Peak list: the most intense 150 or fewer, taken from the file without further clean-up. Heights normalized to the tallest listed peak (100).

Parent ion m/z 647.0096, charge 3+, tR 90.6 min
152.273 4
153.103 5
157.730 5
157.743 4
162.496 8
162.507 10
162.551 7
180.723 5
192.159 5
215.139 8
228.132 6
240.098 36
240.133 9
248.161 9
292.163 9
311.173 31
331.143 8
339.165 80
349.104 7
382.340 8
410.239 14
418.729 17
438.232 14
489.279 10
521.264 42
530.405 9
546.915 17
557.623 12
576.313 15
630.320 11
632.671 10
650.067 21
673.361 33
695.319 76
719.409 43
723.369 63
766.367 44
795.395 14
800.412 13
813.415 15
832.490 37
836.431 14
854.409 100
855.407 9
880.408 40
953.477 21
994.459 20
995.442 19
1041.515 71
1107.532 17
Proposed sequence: YKTLNVLINNAGC[Carbamidomethyl]MVTK - almost certain, 99%
PTMs: carbamidomethylation on C13 | Precursor error: +0.1 ppm | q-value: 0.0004 | Observed mass: 1938.007 Da
Peak labels: 248.161 -> y(2)+ | 292.163 -> b(2)+ | 339.165 -> y(6)-H2O++ | 349.104 -> int. GC[Carbamidomethyl]M | 489.279 -> b(4)-NH3+ | 695.319 -> y(6)+ | 719.409 -> b(6)+ | 766.367 -> y(7)+ | 832.490 -> b(7)+ | 880.408 -> y(8)+ | 994.459 -> y(9)+ | 1107.532 -> y(10)+

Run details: Organism of origin: Carassius carassius. Conditions of this sample: material: brain; extract: phosphopeptides (TiO2 enrichment). Peptides were produced with trypsin as the protease. MS instrument: Q Exactive.